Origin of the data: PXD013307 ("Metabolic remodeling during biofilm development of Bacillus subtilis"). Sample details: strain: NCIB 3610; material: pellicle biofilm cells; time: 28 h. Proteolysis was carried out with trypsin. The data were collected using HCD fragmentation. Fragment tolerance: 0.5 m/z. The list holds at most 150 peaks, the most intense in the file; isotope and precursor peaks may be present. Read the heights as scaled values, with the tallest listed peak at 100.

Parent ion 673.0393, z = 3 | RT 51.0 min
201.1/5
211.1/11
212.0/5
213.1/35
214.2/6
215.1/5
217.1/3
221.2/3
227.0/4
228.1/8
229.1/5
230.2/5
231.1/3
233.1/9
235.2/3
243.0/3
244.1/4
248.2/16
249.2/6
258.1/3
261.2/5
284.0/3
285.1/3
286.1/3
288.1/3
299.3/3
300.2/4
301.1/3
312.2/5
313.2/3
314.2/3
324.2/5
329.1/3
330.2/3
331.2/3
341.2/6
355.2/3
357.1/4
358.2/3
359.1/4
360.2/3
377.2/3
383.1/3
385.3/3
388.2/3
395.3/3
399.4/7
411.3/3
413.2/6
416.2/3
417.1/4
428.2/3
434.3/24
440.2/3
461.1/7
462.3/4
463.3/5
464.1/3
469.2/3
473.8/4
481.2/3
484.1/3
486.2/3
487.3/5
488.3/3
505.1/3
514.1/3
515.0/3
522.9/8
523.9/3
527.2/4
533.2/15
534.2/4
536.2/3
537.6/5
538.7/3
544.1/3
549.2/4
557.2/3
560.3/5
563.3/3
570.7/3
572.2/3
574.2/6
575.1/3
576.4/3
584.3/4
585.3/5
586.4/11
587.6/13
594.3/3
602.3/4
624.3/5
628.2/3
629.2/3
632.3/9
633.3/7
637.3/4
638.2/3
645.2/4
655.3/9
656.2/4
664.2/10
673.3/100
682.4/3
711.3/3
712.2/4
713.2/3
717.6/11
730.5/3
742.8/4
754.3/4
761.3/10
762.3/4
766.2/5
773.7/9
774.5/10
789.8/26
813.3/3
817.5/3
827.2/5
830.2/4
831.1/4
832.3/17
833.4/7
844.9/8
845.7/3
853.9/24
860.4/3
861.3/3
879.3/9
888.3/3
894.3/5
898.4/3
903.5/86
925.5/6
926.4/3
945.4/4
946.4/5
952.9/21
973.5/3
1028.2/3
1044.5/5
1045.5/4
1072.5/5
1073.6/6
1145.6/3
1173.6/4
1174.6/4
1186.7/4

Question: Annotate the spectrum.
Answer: 248.2 is y2, 377.2 is y3, 434.3 is y4, 533.2 is y5, 632.3 is y6, 761.3 is y7, 832.3 is y8, 945.4 is y9, 789.8 is y14^2, 952.9 is y17^2, 213.1 is b2, 312.2 is b3, 440.2 is b4, 925.5 is b8, 1072.5 is b9, 534.2 is y5 isotope, 762.3 is y7 isotope, 833.4 is y8 isotope, 926.4 is b8 isotope

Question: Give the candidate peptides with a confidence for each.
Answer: IVVQAEREFLAEVVGETK, 99%

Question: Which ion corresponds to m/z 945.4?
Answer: It is y9 at m/z 945.4: the last 9 residues (LAEVVGETK), charge 1+.

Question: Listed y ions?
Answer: y2, y3, y4, y5, y6, y7, y8, y9, y14 and y17.